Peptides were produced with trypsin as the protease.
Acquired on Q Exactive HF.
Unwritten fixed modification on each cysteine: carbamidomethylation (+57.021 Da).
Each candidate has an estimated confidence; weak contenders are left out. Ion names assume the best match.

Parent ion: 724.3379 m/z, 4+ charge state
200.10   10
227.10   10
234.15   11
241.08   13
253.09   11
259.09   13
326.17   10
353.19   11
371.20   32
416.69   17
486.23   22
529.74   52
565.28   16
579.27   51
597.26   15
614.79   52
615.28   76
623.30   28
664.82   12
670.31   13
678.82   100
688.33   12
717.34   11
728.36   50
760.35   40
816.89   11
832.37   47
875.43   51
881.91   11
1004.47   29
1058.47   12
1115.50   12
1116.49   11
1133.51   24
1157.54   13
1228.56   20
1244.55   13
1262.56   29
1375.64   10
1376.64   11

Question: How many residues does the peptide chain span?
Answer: 24 residues in total.

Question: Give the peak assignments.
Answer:
234.15 y2
371.20 y3
486.23 y4
615.28 y5
728.36 y6
875.43 y7
1004.47 y8
1133.51 y9
1262.56 y10
1375.64 y11
688.33 y11++
717.34 b6
832.37 b7
416.69 b7++
1058.47 b9
529.74 b9++
1157.54 b10
579.27 b10++
1228.56 b11
614.79 b11++
678.82 b12++
760.35 b13++
816.89 b14++
353.19 y3-H2O
597.26 y5-H2O
1115.50 y9-H2O
1116.49 y9-NH3
1244.55 y10-H2O
670.31 b12-NH3++
200.10 internal AQ
227.10 internal PE
241.08 internal EE-H2O
253.09 internal HD
259.09 internal EE
326.17 internal PEV
1376.64 y11 iso1

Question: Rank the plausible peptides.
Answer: NSQHLHDPEVAQYLEEEFIEDHSK
Confidence: 0.99

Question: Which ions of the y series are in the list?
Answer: y2, y3, y4, y5, y6, y7, y8, y9, y10 and y11.

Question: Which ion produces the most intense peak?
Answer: Assignment for m/z 678.82: b12++, i.e. the first 12 residues (NSQHLHDPEVAQ), charge 2+.

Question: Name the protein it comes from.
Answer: Ferritin (LOC113510017, A0A6J3C1B1), residues 175 to 198; the same sequence is also encoded elsewhere (other genes: 1).

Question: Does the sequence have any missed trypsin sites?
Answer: It has none.